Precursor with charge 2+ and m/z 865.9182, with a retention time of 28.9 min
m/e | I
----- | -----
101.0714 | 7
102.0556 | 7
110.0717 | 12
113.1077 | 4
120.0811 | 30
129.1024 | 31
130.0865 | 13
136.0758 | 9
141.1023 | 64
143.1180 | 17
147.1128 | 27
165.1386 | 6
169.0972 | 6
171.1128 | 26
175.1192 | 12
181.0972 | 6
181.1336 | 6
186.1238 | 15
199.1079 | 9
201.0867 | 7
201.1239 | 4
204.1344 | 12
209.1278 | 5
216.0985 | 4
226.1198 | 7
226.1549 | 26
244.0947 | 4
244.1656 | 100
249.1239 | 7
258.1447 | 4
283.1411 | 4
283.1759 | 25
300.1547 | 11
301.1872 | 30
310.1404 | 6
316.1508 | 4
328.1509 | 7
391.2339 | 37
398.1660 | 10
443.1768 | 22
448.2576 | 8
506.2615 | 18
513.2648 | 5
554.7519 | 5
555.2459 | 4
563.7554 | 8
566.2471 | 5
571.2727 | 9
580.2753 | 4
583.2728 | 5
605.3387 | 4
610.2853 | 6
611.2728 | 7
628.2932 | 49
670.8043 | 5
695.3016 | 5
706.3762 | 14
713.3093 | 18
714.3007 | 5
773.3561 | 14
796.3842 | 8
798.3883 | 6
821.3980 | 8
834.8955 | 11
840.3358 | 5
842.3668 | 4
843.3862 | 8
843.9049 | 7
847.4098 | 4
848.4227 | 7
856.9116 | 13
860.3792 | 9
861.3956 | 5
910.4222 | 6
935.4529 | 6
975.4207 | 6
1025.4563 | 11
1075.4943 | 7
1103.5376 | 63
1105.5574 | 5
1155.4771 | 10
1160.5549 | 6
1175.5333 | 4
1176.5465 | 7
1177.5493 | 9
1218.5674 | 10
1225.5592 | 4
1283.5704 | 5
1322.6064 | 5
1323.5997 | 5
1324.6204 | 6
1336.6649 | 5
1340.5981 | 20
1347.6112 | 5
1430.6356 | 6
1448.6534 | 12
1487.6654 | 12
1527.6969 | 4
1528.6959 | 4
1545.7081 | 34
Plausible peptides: {"K[Carbamidomethyl]PTEDPANDTVDFPK": "leaning", "[Carbamidomethyl]-KPTEDPANDTVDFPK": "doubtful"}
Positional isomers that this scan does not fully resolve.
Explained peaks, assuming the first: 244.1656: y2, 141.1023: int PA-28, 1103.5376: y10, 628.2932: b5, 391.2339: y3, 1545.7081: y14, 129.1024: y1-18, 120.0811: imm F, 147.1128: y1, 171.1128: int PT-28, 226.1549: y2-18, 283.1759: b2, 443.1768: int PTED, 1340.5981: b12, 506.2615: y4, 773.3561: y14^2+, 706.3762: y6, 856.9116: p-18^2+, 130.0865: y1-17, 1448.6534: y13, 1487.6654: b13, 1025.4563: b9, 1218.5674: y11, 398.1660: int DPAN, 199.1079: int PT, 563.7554: b10^2+, 821.3980: y7, 796.3842: b7, 328.1509: int PTE, 102.0556: imm E, 611.2728: b5-17, 1430.6356: y13-18, 935.4529: y8, 910.4222: b8, 181.0972: int PT-18, 310.1404: int PTE-18, 169.0972: int PA, 610.2853: b5-18, 670.8043: b12^2+, 1347.6112: y12, 554.7519: b10-18^2+, 513.2648: b4, 283.1411: int PAN, 555.2459: b10-17^2+, 316.1508: int DTV, 1528.6959: y14-17, 1527.6969: y14-18, 201.1239: int TV, 1225.5592: b11

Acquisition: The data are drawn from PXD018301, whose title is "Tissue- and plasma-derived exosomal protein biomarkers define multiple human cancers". Species listed for the study: Homo sapiens and Mus musculus. The study profiles the proteome of exosomes and exomeres from cancer cell lines, tissue explants, plasma and other bodily fluids to find pan-exosome markers and cancer-specific exosomal protein biomarkers. Conditions of this sample: strain: 4T1 (breast cancer cell line); material: exosomes from cell culture supernatant; extract: sequential ultracentrifugation, tryptic digest. The digestion used trypsin. Precursor fragmentation: HCD.